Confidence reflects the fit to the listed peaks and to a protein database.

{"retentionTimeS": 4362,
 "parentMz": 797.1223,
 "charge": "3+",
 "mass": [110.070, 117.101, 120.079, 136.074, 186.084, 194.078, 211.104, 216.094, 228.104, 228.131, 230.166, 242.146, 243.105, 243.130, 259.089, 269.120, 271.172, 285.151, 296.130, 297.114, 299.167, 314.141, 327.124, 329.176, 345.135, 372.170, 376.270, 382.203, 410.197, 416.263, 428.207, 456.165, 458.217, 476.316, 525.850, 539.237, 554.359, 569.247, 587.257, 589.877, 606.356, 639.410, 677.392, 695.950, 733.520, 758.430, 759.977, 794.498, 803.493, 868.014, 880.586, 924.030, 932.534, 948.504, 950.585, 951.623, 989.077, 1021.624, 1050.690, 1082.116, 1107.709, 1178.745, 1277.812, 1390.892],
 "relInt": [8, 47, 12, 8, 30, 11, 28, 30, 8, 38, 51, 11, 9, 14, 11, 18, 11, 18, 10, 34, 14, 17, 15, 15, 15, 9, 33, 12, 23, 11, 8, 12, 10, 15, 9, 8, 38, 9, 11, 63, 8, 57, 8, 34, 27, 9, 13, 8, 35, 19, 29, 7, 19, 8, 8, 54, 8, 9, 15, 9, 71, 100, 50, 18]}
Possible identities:
- VQGGALEESQLVAGVAFK(+229.16)K(+229.16) (0.99)
Error: -13.9 ppm
Bond coverage: 16 of 18
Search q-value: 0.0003
Species: Mus musculus
Precursor neutral mass: 2388.345 Da
Order taken from the database: V1-Q2, G4-A5
Annotation:
1178.745	y7
1107.709	y6
589.877	y7²⁺
639.410	y8²⁺
951.623	y4
230.166	intact tag
1277.812	y8
228.131	b2
554.359	y6²⁺
803.493	y11²⁺
695.950	y9²⁺
376.270	y1
186.084	QG internal
216.094	SQ internal
880.586	y3
211.104	b2-NH3
733.520	y2
868.014	y12²⁺
932.534	y13²⁺
285.151	b3
1390.892	y9
314.141	QGGA internal
327.124	ESQ-H2O internal
476.316	y4²⁺
1050.690	y5
329.176	SQL internal
345.135	ESQ internal
299.167	GGAL internal
243.130	LE internal
759.977	y10²⁺
120.079	imm(F)
242.146	QL internal
259.089	EE internal
458.217	ESQL internal
243.105	QGG internal
525.850	y5²⁺
372.170	LEE internal
989.077	y14²⁺
924.030	y13-NH3²⁺

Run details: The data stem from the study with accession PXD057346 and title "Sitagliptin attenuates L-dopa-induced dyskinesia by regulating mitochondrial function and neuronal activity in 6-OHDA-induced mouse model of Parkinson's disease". organism=Mus musculus. Sample details: run type: fraction series; material: striatum; mixed conditions: vehicle + L-dopa and sitagliptin + L-dopa; fraction: fraction 05. The proteins were cleaved with trypsin. For these measurements the instrument was Orbitrap Exploris 240 and fragmentation was done by HCD.